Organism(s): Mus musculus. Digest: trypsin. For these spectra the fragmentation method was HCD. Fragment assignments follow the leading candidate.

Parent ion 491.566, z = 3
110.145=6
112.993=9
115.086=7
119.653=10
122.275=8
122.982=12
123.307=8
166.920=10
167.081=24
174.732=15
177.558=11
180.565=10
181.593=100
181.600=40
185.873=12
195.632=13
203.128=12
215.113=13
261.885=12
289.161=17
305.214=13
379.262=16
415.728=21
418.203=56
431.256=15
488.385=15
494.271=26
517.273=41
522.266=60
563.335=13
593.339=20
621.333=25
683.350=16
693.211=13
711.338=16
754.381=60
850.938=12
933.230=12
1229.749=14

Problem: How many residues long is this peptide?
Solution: Residues: 11.

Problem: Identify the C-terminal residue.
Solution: R = arginine.

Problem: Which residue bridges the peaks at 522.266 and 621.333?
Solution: With a residue mass of 99.068, valine (V) matches the gap of 99.067.

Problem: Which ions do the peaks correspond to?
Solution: 289.161: y3, 418.203: y4, 517.273: y5, 522.266: b2, 621.333: b3, 215.113: y2-NH3, 683.350: y7-H3PO4, 754.381: y8-H3PO4, 494.271: a2, 593.339: a3, 305.214: tag ion

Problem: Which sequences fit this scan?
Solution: [+304.2071]-GC[+57.0215]VAS[+79.9663]PVEGGR
Match probability: 99%

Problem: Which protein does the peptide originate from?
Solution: Synaptopodin-2 (Synpo2, Q91YE8), residues 296 to 306.

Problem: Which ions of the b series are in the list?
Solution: b2 and b3.

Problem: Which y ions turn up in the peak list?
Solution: y3, y4 and y5.

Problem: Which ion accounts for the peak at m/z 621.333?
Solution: m/z 621.333: b3, the first 3 residues (GCV), charge 1+.